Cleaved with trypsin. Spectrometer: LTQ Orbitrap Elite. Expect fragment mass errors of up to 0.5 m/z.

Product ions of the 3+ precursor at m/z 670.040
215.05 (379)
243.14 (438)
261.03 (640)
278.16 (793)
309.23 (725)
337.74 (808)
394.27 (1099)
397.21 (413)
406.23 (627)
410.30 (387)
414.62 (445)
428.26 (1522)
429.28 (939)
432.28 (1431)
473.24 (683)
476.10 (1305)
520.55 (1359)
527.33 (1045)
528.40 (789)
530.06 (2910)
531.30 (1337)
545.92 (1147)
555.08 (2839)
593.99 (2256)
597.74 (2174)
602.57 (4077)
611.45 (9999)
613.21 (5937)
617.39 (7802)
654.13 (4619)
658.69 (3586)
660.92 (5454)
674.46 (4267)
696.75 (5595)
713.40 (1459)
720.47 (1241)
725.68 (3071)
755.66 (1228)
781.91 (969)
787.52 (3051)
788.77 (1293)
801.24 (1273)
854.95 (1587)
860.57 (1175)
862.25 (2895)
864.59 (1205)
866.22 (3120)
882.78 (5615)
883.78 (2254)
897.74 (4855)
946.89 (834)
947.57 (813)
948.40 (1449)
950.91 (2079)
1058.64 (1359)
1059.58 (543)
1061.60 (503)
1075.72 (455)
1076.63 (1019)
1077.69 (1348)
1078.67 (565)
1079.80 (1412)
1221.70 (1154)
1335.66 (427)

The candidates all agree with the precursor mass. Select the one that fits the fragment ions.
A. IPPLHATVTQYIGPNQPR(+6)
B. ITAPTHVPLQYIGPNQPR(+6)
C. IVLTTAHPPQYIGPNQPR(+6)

Pick B, ITAPTHVPLQYIGPNQPR(+6).

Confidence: 0.99
Annotation: 278.16 -> y2; 406.23 -> y3; 520.55 -> y4; 617.39 -> y5; 309.23 -> y5^2; 674.46 -> y6; 337.74 -> y6^2; 787.52 -> y7; 394.27 -> y7^2; 476.10 -> y8^2; 862.25 -> y15^2; 897.74 -> y16^2; 948.40 -> y17^2; 215.05 -> b2; 720.47 -> b7; 1058.64 -> b10; 530.06 -> b10^2; 1221.70 -> b11; 611.45 -> b11^2; 696.75 -> b13^2; 866.22 -> b16^2; 1061.60 -> y9-17; 602.57 -> b11-18^2; 1059.58 -> b10+i